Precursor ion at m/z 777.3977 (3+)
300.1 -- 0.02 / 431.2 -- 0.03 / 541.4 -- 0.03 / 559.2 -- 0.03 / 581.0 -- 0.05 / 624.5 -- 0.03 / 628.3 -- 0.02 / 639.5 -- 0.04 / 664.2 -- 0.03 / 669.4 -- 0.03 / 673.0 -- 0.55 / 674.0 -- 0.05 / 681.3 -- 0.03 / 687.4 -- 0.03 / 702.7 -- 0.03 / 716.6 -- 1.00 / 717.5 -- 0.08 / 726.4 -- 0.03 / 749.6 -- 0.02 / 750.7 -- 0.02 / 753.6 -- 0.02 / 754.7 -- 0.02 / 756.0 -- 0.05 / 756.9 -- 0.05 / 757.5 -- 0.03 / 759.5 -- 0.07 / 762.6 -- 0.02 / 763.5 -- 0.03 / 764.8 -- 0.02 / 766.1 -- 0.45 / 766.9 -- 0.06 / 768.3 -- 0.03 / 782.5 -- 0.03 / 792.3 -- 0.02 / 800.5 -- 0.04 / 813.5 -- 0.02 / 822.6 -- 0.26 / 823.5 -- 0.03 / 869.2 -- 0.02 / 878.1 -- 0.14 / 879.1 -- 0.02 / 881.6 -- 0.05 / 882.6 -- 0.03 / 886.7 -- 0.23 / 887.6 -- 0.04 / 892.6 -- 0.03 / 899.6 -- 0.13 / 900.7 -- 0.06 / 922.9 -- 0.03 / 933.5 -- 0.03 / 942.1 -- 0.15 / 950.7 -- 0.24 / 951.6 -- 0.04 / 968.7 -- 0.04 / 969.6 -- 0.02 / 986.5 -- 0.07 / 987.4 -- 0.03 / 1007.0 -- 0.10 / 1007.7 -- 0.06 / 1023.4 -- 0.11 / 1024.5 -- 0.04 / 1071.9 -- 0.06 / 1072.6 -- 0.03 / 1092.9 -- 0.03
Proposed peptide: TSELQQLVSPSHPLSSPGYFR (prob. 0.99)
Modifications: none; Formula: C104H160N28O33; Calculated monoisotopic mass: 2329.1703 Da; Precursor mass error: +0.4 ppm; Share of listed intensity explained: 68%; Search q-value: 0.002; Precursor neutral mass: 2329.171 Da; Order not fixed by the main ion series: T1-E3, P10-H12, P13-L14, P17-R21
Fragment annotation: 300.1: b3-H2O, 431.2: b4, 559.2: b5, 639.5: y5, 673.0: y12²⁺, 687.4: b6, 716.6: y13²⁺, 726.4: y6, 759.5: b14²⁺, 766.1: y14²⁺, 800.5: b7, 822.6: y15²⁺, 886.7: y16²⁺, 899.6: b8, 900.7: b8 13C, 950.7: y17²⁺, 986.5: b9, 987.4: b9 13C, 1007.0: y18²⁺, 1023.4: y9, 1024.5: y9 13C

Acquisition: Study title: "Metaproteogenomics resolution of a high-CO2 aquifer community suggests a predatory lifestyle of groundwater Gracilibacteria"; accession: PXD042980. Experimental condition: organism: groundwater microbial community; material: filtered groundwater biomass; setting: high-CO2 cold-water geyser groundwater; extract: SDS protein extract, in-gel tryptic digest. enzyme=trypsin. These are CID spectra acquired on LTQ Orbitrap Elite. Fragment m/z values are accurate only to about 0.5.